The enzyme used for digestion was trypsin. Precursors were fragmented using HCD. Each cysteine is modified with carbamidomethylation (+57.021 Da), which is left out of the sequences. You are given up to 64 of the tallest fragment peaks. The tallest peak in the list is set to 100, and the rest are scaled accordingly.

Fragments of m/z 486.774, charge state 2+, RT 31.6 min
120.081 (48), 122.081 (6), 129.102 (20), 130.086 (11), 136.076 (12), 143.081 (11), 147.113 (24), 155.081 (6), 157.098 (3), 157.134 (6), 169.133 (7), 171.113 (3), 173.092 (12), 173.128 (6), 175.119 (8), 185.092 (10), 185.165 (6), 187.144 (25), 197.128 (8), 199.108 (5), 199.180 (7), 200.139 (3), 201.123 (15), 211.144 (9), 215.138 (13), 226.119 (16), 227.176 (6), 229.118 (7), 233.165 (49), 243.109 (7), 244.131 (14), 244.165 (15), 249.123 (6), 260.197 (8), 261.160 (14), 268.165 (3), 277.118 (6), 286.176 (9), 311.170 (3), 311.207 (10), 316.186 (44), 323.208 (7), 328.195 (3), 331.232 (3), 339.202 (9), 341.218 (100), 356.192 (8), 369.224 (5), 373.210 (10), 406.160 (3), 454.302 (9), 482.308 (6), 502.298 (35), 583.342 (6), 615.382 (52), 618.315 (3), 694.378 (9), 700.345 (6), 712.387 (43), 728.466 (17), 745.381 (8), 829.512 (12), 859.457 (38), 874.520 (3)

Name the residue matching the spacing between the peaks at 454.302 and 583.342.
The spacing of 129.040 matches glutamate (E), whose residue mass is 129.043.

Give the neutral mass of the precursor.
Neutral mass: 971.533 Da; formula: (m/z − 1.00728) × 2.

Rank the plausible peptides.
IFEELPPK - 99%

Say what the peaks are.
120.08,immonium F
129.10,y1-H2O
130.09,y1-NH3
147.11,y1
211.14,LP internal
233.17,a2
244.17,y2
249.12,FE-CO internal
261.16,b2
277.12,FE internal
323.21,y3-H2O
341.22,y3
406.16,FEE internal
454.30,y4
583.34,y5
694.38,y6-H2O
712.39,y6
859.46,y7

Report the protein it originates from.
Toxin PsTX-60B (PTX60B, A0A2B4SU45), residues 61 to 68.

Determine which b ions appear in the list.
b2.

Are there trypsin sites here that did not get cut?
No, none.

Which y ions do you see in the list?
y1, y2, y3, y4, y5, y6 and y7.